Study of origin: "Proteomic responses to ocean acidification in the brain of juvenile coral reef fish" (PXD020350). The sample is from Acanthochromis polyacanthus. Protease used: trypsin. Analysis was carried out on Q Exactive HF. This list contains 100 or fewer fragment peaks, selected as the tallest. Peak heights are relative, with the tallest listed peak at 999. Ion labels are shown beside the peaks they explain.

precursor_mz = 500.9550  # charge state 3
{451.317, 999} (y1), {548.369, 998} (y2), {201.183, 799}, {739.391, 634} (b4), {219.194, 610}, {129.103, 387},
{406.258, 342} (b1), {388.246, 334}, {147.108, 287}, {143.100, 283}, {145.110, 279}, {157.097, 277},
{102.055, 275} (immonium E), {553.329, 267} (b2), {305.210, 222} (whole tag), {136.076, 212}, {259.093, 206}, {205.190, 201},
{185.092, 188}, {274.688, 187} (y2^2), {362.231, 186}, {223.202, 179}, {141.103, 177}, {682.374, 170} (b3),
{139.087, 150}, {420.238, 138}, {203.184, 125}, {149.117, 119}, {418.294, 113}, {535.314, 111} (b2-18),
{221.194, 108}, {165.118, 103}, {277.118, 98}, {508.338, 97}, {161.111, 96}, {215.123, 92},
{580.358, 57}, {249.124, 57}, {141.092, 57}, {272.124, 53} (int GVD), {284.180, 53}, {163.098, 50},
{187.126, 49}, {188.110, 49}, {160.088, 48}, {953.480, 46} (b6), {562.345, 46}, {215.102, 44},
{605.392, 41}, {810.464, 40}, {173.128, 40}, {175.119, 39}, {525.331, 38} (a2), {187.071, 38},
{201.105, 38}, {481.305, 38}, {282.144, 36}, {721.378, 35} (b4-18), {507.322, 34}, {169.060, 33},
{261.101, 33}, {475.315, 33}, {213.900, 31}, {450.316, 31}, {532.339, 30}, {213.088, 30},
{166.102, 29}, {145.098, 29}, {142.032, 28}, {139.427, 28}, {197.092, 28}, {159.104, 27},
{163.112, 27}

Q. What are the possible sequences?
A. (+304.21)-TFEGVDPK(+304.21)
Probability correct: 99%
Lower-ranked matches: none close

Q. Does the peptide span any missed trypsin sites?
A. Zero.

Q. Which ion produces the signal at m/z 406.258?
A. The signal at m/z 406.258 corresponds to b1, namely the first residue (T), charge 1+.

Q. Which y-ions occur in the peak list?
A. y1 and y2.